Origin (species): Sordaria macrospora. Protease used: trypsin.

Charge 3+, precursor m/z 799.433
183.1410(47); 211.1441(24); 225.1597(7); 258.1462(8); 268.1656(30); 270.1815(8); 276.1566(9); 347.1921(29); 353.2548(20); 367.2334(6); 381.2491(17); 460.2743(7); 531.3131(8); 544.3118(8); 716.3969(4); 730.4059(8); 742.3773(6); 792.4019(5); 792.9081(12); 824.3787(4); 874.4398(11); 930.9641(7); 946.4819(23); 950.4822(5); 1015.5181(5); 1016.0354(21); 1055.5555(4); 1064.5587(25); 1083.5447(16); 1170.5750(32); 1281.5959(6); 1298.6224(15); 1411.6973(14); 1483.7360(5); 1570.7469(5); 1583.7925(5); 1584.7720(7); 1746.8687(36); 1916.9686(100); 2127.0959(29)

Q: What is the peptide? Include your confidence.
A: VGLPLGLYTALQSHSEAQAIAEK, probability 0.99

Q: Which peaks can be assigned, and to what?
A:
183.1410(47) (unknown); 211.1441(24) (int LP); 225.1597(7) (unknown); 258.1462(8) (y2-H2O); 268.1656(30) (int GLP); 270.1815(8) (b3); 276.1566(9) (y2); 347.1921(29) (y3); 353.2548(20) (unknown); 367.2334(6) (b4); 381.2491(17) (int GLPL); 460.2743(7) (y4); 531.3131(8) (y5); 544.3118(8) (int PLGLY); 716.3969(4) (unknown); 730.4059(8) (y7); 742.3773(6) (unknown); 792.4019(5) (y15(2+)); 792.9081(12) (unknown); 824.3787(4) (unknown); 874.4398(11) (unknown); 930.9641(7) (unknown); 946.4819(23) (y9); 950.4822(5) (y18-NH3(2+)); 1015.5181(5) (y19(2+)); 1016.0354(21) (unknown); 1055.5555(4) (y20-NH3(2+)); 1064.5587(25) (unknown); 1083.5447(16) (y10); 1170.5750(32) (y11); 1281.5959(6) (y12-NH3); 1298.6224(15) (y12); 1411.6973(14) (y13); 1483.7360(5) (unknown); 1570.7469(5) (unknown); 1583.7925(5) (y15); 1584.7720(7) (unknown); 1746.8687(36) (y16); 1916.9686(100) (y18); 2127.0959(29) (y20)

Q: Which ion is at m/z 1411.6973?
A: That's y13 at m/z 1411.6973, in other words the last 13 residues (LQSHSEAQAIAEK), charge 1+.